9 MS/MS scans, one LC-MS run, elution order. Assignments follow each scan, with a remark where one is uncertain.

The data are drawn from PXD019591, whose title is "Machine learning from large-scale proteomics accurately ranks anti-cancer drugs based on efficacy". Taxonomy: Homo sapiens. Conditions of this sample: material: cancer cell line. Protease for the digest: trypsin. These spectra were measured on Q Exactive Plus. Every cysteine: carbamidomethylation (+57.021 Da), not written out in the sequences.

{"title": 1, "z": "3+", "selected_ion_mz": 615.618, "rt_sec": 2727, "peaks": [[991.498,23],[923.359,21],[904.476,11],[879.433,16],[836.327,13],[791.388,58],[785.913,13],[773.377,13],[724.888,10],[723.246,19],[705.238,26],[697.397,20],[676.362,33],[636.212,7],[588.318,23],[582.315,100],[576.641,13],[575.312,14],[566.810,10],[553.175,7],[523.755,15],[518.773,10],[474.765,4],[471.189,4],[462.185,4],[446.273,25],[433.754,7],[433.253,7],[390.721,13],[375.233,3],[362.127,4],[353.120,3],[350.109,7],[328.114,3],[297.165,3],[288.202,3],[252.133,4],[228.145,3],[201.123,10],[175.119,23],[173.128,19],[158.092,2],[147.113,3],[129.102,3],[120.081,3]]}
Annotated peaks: [(175.119, "y1 +R"), (288.202, "y2 +I"), (375.233, "y3 +S"), (446.273, "y4 +A"), (575.312, "y5 +E"), (676.362, "y6 +T"), (791.388, "y7 +D"), (904.476, "y8 +I"), (991.498, "y9 +S"), (553.175, "b5"), (471.189, "b9^2"), (158.092, "y1-17"), (773.377, "y7-18"), (636.212, "b6-18"), (723.246, "b7-18"), (362.127, "b7-18^2"), (836.327, "b8-18"), (923.359, "b9-18"), (462.185, "b9-18^2"), (173.128, "internal-SI-28"), (201.123, "internal-SI")]
Assignment: RGS[+79.9663]GDTSISIDTEASIR (99%)
Modified residues: phosphorylation on S3
Bond coverage: 10 of 16
Order not shown by the fragments: R1-D5, T6-I8

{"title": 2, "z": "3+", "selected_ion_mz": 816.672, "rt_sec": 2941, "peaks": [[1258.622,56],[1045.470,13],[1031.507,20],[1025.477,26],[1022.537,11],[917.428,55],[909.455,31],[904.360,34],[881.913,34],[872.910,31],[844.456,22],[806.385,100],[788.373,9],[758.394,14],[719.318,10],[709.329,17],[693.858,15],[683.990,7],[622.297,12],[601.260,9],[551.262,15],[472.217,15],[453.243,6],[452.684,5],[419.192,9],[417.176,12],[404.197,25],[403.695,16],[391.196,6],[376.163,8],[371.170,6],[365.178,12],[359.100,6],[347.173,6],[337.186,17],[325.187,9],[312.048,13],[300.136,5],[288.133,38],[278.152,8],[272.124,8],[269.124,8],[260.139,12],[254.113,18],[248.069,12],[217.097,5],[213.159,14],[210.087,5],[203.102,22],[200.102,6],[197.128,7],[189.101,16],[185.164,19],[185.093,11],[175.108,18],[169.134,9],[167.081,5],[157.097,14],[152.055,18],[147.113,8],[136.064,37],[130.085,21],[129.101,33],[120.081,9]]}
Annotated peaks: [(147.113, "y1 +K"), (278.152, "y2 +M"), (904.360, "y8"), (452.684, "y8^2"), (203.102, "b2 +TT"), (129.101, "y1-18"), (130.085, "y1-17"), (260.139, "y2-18"), (347.173, "y3-98"), (404.197, "y4-98"), (551.262, "y5-98"), (622.297, "y6-98"), (709.329, "y7-98"), (806.385, "y8-98"), (403.695, "y8-98^2"), (1258.622, "y12-98"), (693.858, "y13-98^2"), (881.913, "y16-98^2"), (917.428, "y17-98^2"), (185.093, "b2-18"), (272.124, "b3-98"), (419.192, "b4-98"), (175.108, "a2"), (169.134, "internal-PV-28"), (197.128, "internal-PV"), (248.069, "internal-SC"), (325.187, "internal-PVQ"), (376.163, "internal-SCK"), (453.243, "internal-PVQQ"), (120.081, "imm(F)")]
Assignment: TTS[+79.9663]FAESCKPVQQPSAFGS[+79.9663]MK (80%) or TT[+79.9663]SFAESCKPVQQPSAFGS[+79.9663]MK (10%) or T[+79.9663]TSFAESCKPVQQPSAFGS[+79.9663]MK (5%)

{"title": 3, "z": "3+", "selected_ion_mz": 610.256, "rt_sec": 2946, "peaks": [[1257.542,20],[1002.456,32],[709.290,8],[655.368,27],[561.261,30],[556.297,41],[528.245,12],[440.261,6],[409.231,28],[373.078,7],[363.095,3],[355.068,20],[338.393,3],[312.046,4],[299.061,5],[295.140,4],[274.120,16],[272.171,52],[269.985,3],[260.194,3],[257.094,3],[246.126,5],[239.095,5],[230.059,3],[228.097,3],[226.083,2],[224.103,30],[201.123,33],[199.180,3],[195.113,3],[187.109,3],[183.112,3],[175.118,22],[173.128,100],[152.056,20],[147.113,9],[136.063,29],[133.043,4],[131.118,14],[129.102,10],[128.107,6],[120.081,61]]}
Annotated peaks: [(175.118, "y1 +R"), (272.171, "y2 +P"), (409.231, "y3 +H"), (556.297, "y4 +F"), (655.368, "y5 +V"), (201.123, "b2 +SI"), (561.261, "b5 +LCS"), (528.245, "y9-98^2"), (1257.542, "y11-98"), (709.290, "y12-98^2"), (183.112, "b2-18"), (173.128, "a2"), (246.126, "internal-LC-28"), (274.120, "internal-LC"), (363.095, "internal-CSD"), (120.081, "imm(F)"), (133.043, "imm(C(cam))")]
Assignment: SILCSDS[+79.9663]DSEVFHPR (60%) or SILCSDSDS[+79.9663]EVFHPR (35%)

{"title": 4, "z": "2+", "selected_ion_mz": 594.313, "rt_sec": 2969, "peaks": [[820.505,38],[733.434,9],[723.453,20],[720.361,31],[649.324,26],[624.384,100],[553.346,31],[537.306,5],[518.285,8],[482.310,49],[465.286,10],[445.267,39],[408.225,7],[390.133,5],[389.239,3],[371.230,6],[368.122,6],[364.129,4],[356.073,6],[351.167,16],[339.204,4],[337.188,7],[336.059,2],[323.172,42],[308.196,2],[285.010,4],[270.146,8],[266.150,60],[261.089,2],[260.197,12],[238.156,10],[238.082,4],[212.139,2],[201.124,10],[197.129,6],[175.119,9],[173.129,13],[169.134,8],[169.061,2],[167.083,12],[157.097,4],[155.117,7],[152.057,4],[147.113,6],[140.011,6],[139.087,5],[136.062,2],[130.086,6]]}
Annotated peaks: [(175.119, "y1 +R"), (482.310, "y4 +PPL"), (553.346, "y5 +A"), (624.384, "y6 +A"), (723.453, "y7 +V"), (820.505, "y8 +P"), (201.124, "b2 +SL"), (368.122, "b3 +S[+79.9663]"), (465.286, "y4-17"), (445.267, "y9-98^2"), (270.146, "b3-98"), (537.306, "b6-98"), (173.129, "a2"), (169.134, "internal-PV-28"), (197.129, "internal-PV"), (266.150, "internal-APP"), (308.196, "internal-PPL"), (337.188, "internal-AAPP"), (339.204, "internal-PVAA"), (364.129, "internal-S[+79.9663]PV")]
Assignment: SLS[+79.9663]PVAAPPLR (99%)
Modified residues: phosphorylation on S3
Bond coverage: 7 of 10
Order not shown by the fragments: S1-L2, P8-L10

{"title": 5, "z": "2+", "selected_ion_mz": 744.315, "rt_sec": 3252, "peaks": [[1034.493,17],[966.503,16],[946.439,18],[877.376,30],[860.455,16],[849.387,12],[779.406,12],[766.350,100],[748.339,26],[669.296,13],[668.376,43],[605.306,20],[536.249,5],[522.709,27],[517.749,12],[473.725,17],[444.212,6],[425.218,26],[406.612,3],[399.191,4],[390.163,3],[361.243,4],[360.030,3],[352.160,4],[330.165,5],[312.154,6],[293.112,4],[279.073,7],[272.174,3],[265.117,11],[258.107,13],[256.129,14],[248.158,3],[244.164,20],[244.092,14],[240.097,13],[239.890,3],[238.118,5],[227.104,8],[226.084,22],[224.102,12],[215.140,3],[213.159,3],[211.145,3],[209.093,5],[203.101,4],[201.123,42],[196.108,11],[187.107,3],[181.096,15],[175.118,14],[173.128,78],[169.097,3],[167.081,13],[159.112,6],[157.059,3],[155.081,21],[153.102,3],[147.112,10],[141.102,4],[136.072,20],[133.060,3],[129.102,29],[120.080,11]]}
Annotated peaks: [(147.112, "y1 +K"), (244.164, "y2 +P"), (669.296, "y5 +PFT[+79.9663]"), (766.350, "y6 +P"), (522.709, "y8^2 +PT[+79.9663]"), (201.123, "b2 +SL"), (330.165, "b3 +E"), (444.212, "b4 +N"), (129.102, "y1-18"), (668.376, "y6-98"), (748.339, "y6-18"), (849.387, "y7-98"), (946.439, "y8-98"), (473.725, "y8-98^2"), (312.154, "b3-18"), (173.128, "a2"), (244.092, "internal-EN"), (279.073, "internal-PT[+79.9663]"), (120.080, "imm(F)")]
Assignment: SLENPT[+79.9663]PPFT[+79.9663]PK (99%)
Modified residues: phosphorylation on T6 and phosphorylation on T10
Bond coverage: 7 of 11
Order not shown by the fragments: S1-L2, P5-T6, P8-T10

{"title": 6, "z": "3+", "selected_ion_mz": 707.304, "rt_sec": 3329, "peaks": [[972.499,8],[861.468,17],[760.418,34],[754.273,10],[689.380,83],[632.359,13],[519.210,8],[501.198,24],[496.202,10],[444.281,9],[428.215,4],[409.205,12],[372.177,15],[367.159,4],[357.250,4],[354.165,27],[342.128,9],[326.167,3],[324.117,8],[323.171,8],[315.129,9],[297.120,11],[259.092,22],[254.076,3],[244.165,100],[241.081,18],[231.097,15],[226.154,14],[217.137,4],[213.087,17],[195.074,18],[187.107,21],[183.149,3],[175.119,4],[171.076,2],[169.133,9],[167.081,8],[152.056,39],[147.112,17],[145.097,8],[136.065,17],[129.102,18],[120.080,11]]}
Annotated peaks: [(147.112, "y1 +K"), (244.165, "y2 +P"), (357.250, "y3 +I"), (444.281, "y4 +S"), (632.359, "y6 +ST"), (689.380, "y7 +G"), (760.418, "y8 +A"), (861.468, "y9 +T"), (259.092, "b2 +EE"), (372.177, "b3 +L"), (519.210, "b4 +M[+15.9949]"), (129.102, "y1-18"), (226.154, "y2-18"), (972.499, "y10-18"), (241.081, "b2-18"), (354.165, "b3-18"), (501.198, "b4-18"), (231.097, "a2")]
Assignment: EELM[+15.9949]SS[+79.9663]DLEETAGSTSIPK (75%) or EELM[+15.9949]S[+79.9663]SDLEETAGSTSIPK (20%)

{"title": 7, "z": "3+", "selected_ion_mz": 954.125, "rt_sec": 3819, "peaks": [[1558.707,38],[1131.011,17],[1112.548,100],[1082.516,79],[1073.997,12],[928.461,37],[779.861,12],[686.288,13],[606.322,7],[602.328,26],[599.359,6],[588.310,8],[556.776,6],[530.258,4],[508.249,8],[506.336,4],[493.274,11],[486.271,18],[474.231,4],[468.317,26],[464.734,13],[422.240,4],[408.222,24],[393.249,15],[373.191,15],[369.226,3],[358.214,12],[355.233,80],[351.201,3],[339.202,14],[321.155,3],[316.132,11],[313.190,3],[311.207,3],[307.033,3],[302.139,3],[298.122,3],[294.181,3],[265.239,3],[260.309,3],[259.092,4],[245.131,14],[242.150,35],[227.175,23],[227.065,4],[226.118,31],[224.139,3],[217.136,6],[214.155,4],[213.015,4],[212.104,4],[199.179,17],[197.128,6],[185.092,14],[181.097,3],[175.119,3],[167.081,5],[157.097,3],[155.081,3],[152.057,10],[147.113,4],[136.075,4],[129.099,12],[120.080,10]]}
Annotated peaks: [(147.113, "y1 +K"), (294.181, "y2 +F"), (351.201, "y3 +G"), (422.240, "y4 +A"), (493.274, "y5 +A"), (928.461, "y9"), (464.734, "y9^2"), (508.249, "y10^2 +S"), (1112.548, "y11 +P"), (556.776, "y11^2"), (1558.707, "y15"), (779.861, "y15^2"), (227.175, "b2 +IL"), (355.233, "b3 +Q"), (468.317, "b4 +L"), (599.359, "b5 +M"), (1082.516, "y21-98^2"), (199.179, "a2"), (157.097, "internal-PS-28"), (167.081, "internal-PS-18"), (185.092, "internal-PS"), (212.104, "internal-PN"), (214.155, "internal-LQ-28"), (217.136, "internal-LM-28"), (226.118, "internal-PQ"), (242.150, "internal-LQ"), (245.131, "internal-LM"), (298.122, "internal-PSM-18"), (316.132, "internal-PSM"), (339.202, "internal-PQL"), (373.191, "internal-QLM"), (486.271, "internal-LQLM"), (120.080, "imm(F)")]
Assignment: ILQLMPQLS[+79.9663]PTPSMMPSPNSHAAGFK (85%) or ILQLMPQLSPT[+79.9663]PSMMPSPNSHAAGFK (15%)
Modified residues: phosphorylation on S9
Bond coverage: 13 of 25
Order not shown by the fragments: P6-T11, P12-M15, P18-H21

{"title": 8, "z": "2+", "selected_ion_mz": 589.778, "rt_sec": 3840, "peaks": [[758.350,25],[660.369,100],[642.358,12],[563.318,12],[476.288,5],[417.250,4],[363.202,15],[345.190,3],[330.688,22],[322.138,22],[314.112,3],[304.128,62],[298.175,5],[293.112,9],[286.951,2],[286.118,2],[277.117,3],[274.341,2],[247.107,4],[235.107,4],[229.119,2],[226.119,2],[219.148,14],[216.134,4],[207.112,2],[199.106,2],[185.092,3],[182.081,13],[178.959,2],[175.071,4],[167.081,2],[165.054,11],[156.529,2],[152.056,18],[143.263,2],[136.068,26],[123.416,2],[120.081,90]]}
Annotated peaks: [(314.112, "y2 +S[+79.9663]K"), (758.350, "y6"), (175.071, "b2 +SS"), (322.138, "b3 +F"), (216.134, "y2-98"), (363.202, "y3-98"), (476.288, "y4-98"), (563.318, "y5-98"), (660.369, "y6-98"), (330.688, "y6-98^2"), (304.128, "b3-18"), (167.081, "internal-PS-18"), (185.092, "internal-PS"), (207.112, "internal-SF-28"), (235.107, "internal-SF"), (298.175, "internal-PSL"), (120.081, "imm(F)")]
Assignment: SSFVPSLFS[+79.9663]K (99%)
Modified residues: phosphorylation on S9
Bond coverage: 4 of 9
Order not shown by the fragments: P5-F8, S9-K10

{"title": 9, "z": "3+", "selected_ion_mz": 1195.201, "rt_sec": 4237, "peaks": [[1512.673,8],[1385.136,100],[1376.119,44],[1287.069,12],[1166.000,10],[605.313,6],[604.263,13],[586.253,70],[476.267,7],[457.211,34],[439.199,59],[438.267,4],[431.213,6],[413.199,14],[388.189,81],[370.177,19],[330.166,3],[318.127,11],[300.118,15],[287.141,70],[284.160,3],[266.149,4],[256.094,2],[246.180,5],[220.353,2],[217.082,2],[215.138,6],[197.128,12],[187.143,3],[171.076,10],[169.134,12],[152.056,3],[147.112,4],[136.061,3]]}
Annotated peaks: [(147.112, "y1 +K"), (246.180, "y2 +V"), (476.267, "y4 +TE"), (605.313, "y5 +E"), (287.141, "b2 +[+42.0106]-MI"), (388.189, "b3 +T"), (604.263, "b5 +SE"), (1512.673, "y14-98"), (1287.069, "y24-98^2"), (1385.136, "y26-98^2"), (370.177, "b3-18"), (457.211, "b4-18"), (586.253, "b5-18"), (169.134, "internal-PV-28"), (187.143, "internal-IT-28"), (197.128, "internal-PV"), (215.138, "internal-IT"), (217.082, "internal-SE"), (300.118, "internal-TSE-18"), (318.127, "internal-TSE"), (330.166, "internal-SEL"), (431.213, "internal-ITSE"), (438.267, "internal-PVLQ")]
Assignment: [+42.0106]-MITSELPVLQDSTNETTAHSDAGS[+79.9663]ELEETEVK (50%) or [+42.0106]-MITSELPVLQDSTNETTAHS[+79.9663]DAGSELEETEVK (25%) or [+42.0106]-MITSELPVLQDS[+79.9663]TNETTAHSDAGSELEETEVK (5%)